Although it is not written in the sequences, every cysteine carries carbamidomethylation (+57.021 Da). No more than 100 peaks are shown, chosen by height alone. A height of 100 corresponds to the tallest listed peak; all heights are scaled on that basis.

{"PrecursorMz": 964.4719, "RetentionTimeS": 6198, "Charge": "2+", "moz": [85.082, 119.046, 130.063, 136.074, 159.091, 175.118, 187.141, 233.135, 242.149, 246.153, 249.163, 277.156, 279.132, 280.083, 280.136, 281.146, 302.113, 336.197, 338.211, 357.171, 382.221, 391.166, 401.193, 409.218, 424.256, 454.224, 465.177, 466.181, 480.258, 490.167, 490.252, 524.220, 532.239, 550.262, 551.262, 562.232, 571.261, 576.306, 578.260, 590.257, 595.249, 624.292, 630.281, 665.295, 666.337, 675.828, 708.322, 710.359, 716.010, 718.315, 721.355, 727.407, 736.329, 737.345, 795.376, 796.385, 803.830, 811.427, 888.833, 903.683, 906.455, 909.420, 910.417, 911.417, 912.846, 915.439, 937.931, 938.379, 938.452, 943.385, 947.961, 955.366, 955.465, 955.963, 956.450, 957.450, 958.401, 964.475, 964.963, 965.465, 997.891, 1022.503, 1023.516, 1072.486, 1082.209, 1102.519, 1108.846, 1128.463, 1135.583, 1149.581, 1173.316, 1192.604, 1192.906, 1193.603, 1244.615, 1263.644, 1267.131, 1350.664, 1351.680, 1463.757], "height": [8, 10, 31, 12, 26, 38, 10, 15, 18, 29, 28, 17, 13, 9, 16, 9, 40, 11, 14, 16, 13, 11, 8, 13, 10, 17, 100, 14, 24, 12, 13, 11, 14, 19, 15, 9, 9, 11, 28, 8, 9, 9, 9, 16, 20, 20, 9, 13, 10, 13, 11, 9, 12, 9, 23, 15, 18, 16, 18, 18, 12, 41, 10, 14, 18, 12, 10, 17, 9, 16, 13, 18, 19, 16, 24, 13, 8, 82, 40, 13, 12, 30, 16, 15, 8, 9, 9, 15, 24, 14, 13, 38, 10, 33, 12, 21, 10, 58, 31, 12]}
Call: WDYISAGLLNEWAYAR
P(correct): 98%
Mods: none
Formula: C91H126N22O25
Precursor mass error: +1.5 ppm
Intensity explained: 49%
Bond coverage: 14 of 15
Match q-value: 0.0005
Source protein: NADH dehydrogenase, subunit CD (Ubiquinone) (nuoCD, I3R386)
Position in protein: 246-261
Observed mass: 1926.929 Da
Residues whose order the peaks leave open: W1-D2
Peak identities:
175.12 → y1
246.15 → y2
409.22 → y3
480.26 → y4
666.34 → y5
795.38 → y6
909.42 → y7
1022.50 → y8
1135.58 → y9
1192.60 → y10
1263.64 → y11
1350.66 → y12
1463.76 → y13
302.11 → b2
465.18 → b3
578.26 → b4
665.30 → b5
736.33 → b6
718.32 → b6-H2O
550.26 → a4
955.47 → prec-H2O²⁺
964.48 → prec²⁺
242.15 → internal AGL
277.16 → internal YI
136.07 → imm Y
159.09 → imm W
466.18 → b3 iso1
551.26 → a4 iso1
796.39 → y6 iso1
910.42 → y7 iso1
955.96 → prec-H2O²⁺ iso1
1193.60 → y10 iso1

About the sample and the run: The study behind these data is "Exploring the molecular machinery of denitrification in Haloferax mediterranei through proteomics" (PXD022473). The sample under study is from Haloferax mediterranei ATCC 33500. Recorded for this sample: strain: R-4 (ATCC 33500); material: membrane fraction (detergent micelles); genotype: wild type; treatment: anaerobic with 50 mM nitrate (denitrifying); time: 6 days anaerobic incubation; medium: 20% salt water with 0.5% yeast extract; extract: Triton X-100 solubilised membrane proteins; method: reversed-phase peptide LC, positive ESI QTOF, Auto MS/MS. The proteins were cleaved with trypsin. For these spectra the fragmentation method was CID.